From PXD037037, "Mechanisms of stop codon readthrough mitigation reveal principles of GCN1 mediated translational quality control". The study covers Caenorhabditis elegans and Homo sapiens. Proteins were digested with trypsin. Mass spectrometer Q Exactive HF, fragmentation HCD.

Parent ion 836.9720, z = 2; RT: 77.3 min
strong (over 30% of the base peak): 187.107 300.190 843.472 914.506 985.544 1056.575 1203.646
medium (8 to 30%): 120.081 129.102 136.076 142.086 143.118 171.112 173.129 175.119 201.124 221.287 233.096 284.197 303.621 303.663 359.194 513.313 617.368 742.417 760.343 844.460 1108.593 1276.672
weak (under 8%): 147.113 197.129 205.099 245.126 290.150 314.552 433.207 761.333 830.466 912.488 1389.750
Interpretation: AVLK(cm)FAAATGATPIAGR
Reliability: fair
Precursor neutral mass: 1671.929 Da
Fragment ions: imm F = 120.081 | a2 = 143.118 | b2 = 171.112 | y1 = 175.119 | b3 = 284.197 | int(FAA) = 290.150 | int(LK(cm)) = 300.190 | y5 = 513.313 | b5 = 617.368 | y8 = 742.417 | b8 = 830.466 | y9 = 843.472 | y10 = 914.506 | y11 = 985.544 | y12 = 1056.575 | y13 = 1203.646 | y14 = 1389.750